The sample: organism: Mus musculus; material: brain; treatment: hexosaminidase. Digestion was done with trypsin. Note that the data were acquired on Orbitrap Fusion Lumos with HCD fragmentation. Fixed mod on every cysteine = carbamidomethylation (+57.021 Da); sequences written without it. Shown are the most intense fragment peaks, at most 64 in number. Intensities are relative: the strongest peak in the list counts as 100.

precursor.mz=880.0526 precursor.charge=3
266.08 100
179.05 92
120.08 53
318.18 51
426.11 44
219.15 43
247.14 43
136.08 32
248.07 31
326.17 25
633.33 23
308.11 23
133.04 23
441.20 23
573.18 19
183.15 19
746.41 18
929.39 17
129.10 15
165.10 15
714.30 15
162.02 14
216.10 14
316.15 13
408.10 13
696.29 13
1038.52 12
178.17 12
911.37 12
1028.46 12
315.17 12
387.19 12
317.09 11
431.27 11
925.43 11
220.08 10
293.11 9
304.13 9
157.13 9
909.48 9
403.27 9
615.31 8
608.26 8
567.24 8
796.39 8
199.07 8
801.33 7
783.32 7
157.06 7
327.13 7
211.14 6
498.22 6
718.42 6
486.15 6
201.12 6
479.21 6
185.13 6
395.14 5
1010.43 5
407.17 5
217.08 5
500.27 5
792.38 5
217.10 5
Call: FVAISDLYEPIDDGSESQVFCSC (0.99)
PTMs: only the fixed ones; Formula: C114H168N26O42S2; Monoisotopic mass: 2637.1251 Da; Mass error: +4.1 ppm; Share of listed intensity explained: 78%; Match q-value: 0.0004; Precursor neutral mass: 2637.136 Da; Termini: one end was not made by the enzyme; Residues the ladder does not order: F1-V2, S5-D6, P10-V19
Fragment matches: y2 (266.08) | y1 (179.05) | F immonium (120.08) | b3 (318.18) | y3 (426.11) | a2 (219.15) | b2 (247.14) | Y immonium (136.08) | y2-H2O (248.07) | int. PID (326.17) | b6 (633.33) | int. FC (308.11) | C(cam) immonium (133.04) | int. PIDD (441.20) | y4 (573.18) | int. PI-CO (183.15) | b7 (746.41) | int. SQ (216.10) | int. ISD (316.15) | y3-H2O (408.10) | b9 (1038.52) | int. SQV (315.17) | int. AISD (387.19) | b4 (431.27) | int. YE (293.11) | int. AI-CO (157.13) | b8 (909.48) | a4 (403.27) | b6-H2O (615.31) | int. SE-H2O (199.07) | int. PI (211.14) | int. PIDDG (498.22) | a7 (718.42) | int. IS (201.12) | int. SDLY (479.21) | int. AI (185.13) | int. FCS (395.14) | int. VFC (407.17) | int. SE (217.08)